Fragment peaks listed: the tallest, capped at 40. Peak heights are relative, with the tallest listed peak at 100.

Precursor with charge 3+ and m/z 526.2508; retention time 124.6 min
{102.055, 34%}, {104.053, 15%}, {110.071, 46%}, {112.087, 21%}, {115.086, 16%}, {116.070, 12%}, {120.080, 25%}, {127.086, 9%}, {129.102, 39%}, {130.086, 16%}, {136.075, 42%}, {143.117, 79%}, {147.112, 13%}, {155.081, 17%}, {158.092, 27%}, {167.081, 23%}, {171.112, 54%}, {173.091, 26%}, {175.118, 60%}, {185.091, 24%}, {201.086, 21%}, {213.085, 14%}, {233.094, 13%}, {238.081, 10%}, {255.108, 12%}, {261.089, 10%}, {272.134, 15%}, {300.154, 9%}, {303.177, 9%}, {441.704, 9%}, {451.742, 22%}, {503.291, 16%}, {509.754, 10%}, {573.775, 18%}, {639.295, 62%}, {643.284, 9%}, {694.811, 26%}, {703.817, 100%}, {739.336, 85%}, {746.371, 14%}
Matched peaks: 102.055 (immonium E) | 104.053 (immonium M) | 112.087 (immonium R-NH3) | 143.117 (a2) | 158.092 (y1-NH3) | 171.112 (b2) | 173.091 (internal-AE-CO) | 175.118 (y1) | 201.086 (internal-AE) | 233.094 (internal-EM-CO) | 261.089 (internal-EM) | 272.134 (y2-NH3) | 300.154 (b3) | 451.742 (y7++) | 503.291 (y4) | 573.775 (y9++) | 639.295 (y10++) | 694.811 (y11-H2O++) | 703.817 (y11++) | 739.336 (y12++) | 746.371 (y6)
Candidate sequences:
#1 VAEMEDRNETLNR: very strong, 99%
Modified residues: none | Elemental formula: C62H105N21O25S | Explained intensity: 67% | Bonds covered: 8 of 12 | Protein's organism: Brugia malayi | Measured neutral mass: 1575.731 Da | Order not fixed by the main ion series: E5-D6, N8-E9, T10-N12

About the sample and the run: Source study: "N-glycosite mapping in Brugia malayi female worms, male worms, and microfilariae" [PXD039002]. Source species: Brugia malayi. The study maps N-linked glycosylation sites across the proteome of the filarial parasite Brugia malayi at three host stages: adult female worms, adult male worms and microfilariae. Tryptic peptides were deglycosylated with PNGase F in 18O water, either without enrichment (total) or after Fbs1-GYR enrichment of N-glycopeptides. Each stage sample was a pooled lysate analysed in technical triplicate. The sample: material: whole worms; time: adult male; treatment: PNGase F deglycosylation in 18O water; extract: total tryptic peptides (no enrichment). The digesting enzyme was trypsin. Spectra from Q Exactive.